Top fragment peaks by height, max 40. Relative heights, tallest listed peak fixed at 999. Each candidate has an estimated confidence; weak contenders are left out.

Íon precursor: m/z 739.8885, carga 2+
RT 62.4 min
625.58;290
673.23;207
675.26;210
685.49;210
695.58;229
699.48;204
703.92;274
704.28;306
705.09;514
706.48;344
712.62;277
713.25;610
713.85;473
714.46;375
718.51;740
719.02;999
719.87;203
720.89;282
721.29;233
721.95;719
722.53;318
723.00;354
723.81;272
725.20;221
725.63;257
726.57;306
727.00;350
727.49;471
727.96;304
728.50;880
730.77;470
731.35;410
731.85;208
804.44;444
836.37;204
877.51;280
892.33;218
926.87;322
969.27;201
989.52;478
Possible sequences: {"NFDIGKYTFVFK": "low"}
Observed mass: 1477.762 Da
Assigned peaks:
804.44	y6
989.52	y8
675.26	b6
730.77	precursor-H2O++

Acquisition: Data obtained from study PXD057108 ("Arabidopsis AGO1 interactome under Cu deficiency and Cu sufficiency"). The biological material was derived from Arabidopsis thaliana. Recorded for this sample: strain: Col-0; material: seedlings; time: 12 days growth; extract: Strep-Tactin affinity purification of TST-AGO1 complexes. Enzyme: trypsin. Instrument: Orbitrap Fusion, CID. The fragment scans are low resolution (about ±0.5 m/z).